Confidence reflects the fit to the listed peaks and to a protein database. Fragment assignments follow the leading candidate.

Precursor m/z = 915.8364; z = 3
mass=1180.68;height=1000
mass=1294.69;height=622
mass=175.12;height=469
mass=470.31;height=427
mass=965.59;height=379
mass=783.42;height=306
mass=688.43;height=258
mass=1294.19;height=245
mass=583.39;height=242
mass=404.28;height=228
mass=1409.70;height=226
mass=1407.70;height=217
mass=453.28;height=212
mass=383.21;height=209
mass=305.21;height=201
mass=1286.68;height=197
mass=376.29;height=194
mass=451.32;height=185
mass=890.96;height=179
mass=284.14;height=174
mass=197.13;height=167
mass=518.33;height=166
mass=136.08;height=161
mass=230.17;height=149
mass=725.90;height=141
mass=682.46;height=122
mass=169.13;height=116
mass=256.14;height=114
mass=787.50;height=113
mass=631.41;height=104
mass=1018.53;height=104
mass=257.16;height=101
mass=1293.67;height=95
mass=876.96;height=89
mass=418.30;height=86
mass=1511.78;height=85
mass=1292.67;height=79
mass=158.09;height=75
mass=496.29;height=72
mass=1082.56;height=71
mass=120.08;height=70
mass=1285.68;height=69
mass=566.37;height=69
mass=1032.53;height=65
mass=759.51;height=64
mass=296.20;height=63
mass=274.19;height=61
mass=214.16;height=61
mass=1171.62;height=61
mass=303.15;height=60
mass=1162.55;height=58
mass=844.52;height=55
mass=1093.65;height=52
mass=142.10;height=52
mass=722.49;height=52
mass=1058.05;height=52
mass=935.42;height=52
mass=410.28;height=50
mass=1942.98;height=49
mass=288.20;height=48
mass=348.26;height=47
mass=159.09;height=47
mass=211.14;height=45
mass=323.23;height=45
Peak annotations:
y1 +R 175.12
y2 +V 274.19
y4 +PV 470.31
y5 +L 583.39
y6 +V 682.46
y8 +PW 965.59
y9 +Q 1093.65
y10 +S 1180.68
y13 +TDD 1511.78
y19(2+) 1058.05
y21(2+) +NL 1171.62
b1 +[+304.2071]-V 404.28
b2 +N 518.33
b3 +L 631.41
b4 +G 688.43
b5 +V 787.50
b6 +G 844.52
b11(2+) 725.90
b12(2+) +D 783.42
b14(2+) +SQ 890.96
b16(2+) +PW 1032.53
y1-NH3 158.09
y2-NH3 257.16
y4-NH3 453.28
y5-NH3 566.37
a1 376.29
a5 759.51
internal PV-CO 169.13
internal PV 197.13
internal LP 211.14
internal PW-CO 256.14
internal PW 284.14
internal PVV 296.20
internal PWV 383.21
internal PWVL 496.29
immonium Y 136.08
immonium W 159.09
intact tag 305.21
Match: [+304.2071]-VNLGVGAYRTDDSQPWVLPVVR
Confidence: 99%
Lower-ranked matches: nothing close
Mods: a TMTpro tag on the N-terminus
Formula: C118[13C]7H198N32[15N]2O35
Precursor error: -2.2 ppm
Matched intensity: 68%
Cleavages seen: 16 of 21
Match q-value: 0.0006
Protein match: Aspartate aminotransferase, cytoplasmic (Got1, P13221)

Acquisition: Sample source (organism): Rattus norvegicus. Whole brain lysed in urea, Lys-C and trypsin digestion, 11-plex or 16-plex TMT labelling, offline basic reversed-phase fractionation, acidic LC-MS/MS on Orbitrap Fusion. Recorded for this sample: material: whole brain. The digesting enzyme was trypsin. For these measurements the instrument was Orbitrap Fusion and fragmentation was done by HCD.